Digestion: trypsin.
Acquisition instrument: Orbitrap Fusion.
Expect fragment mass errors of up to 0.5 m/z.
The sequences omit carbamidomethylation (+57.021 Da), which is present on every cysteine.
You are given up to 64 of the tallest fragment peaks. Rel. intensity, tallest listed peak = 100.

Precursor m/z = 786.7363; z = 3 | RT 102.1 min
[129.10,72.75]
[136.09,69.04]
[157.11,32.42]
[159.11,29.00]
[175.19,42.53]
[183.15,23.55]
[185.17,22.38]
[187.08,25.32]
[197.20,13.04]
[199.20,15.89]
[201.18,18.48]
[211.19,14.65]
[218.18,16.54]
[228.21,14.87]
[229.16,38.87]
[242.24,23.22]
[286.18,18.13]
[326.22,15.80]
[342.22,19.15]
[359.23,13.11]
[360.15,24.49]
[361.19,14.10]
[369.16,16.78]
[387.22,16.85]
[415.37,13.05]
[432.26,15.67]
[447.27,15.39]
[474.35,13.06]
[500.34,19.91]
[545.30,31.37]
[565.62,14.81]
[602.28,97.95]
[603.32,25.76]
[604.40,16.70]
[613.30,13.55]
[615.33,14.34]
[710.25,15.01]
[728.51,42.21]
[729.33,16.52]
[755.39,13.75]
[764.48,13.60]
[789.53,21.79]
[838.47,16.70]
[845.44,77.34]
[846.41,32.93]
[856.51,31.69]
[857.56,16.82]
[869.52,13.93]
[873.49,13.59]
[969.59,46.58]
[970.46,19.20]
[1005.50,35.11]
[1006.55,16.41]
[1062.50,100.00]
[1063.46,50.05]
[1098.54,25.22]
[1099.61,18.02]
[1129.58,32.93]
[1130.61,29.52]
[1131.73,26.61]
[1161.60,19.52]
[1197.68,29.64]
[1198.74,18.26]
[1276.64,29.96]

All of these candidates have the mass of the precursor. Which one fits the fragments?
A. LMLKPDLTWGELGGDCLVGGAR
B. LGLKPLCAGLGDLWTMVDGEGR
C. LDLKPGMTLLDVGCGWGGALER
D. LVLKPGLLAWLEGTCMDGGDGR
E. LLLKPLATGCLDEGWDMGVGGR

Answer: C
b and y ions matched to peaks: 4 for A, 3 for B, 14 for C, 5 for D and 3 for E.

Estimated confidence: confident
Explained peaks:
157.11 y1-H2O
159.11 immonium W
175.19 y1
201.18 a2
211.19 b2-H2O
229.16 b2
286.18 y2-H2O
342.22 b3
545.30 y5
602.28 y6
603.32 y6 isotope
755.39 b7
838.47 b8-H2O
845.44 y8
846.41 y8 isotope
856.51 b8
857.56 b8 isotope
969.59 b9
970.46 b9 isotope
1005.50 y9
1006.55 y9 isotope
1062.50 y10
1063.46 y10 isotope
1161.60 y11
1197.68 b11
1198.74 b11 isotope
1276.64 y12